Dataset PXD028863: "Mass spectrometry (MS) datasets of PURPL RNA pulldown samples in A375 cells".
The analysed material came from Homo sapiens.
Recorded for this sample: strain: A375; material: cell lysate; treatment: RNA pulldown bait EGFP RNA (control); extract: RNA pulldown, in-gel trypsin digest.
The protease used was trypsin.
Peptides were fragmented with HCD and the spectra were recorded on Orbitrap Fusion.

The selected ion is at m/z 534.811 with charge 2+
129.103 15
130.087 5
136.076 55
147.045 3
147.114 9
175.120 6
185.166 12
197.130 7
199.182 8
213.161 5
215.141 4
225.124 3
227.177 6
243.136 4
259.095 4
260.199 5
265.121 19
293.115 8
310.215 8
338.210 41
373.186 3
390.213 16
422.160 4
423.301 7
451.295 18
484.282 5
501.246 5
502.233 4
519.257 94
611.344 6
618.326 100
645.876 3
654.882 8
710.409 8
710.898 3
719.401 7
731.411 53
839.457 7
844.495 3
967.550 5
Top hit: [Gln->pyro-Glu]-QLLPSTATVR
Assignment confidence: fairly confident
Mods: cyclisation to pyroglutamate on the N-terminus
Formula: C47H81N13O15
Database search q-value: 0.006
Protein match: Protein bassoon (BSN, Q9UPA5)
Species: Homo sapiens
Measured neutral mass: 1067.607 Da
Residues whose order the peaks leave open: Q1-L2, P4-V9
Ion assignments:
ion	m/z
y1	175.120
y7	731.411
y8	844.495
b2	225.124
b3	338.210
a2	197.130
a3	310.215
Probably mixed in: YEEIVKEVSTYIK/3 at m/z 534.29, with y1 147.114, y2 260.199, b2 293.115, b3 422.160, y5 611.344, y6 710.409, y7 839.457, y8 967.550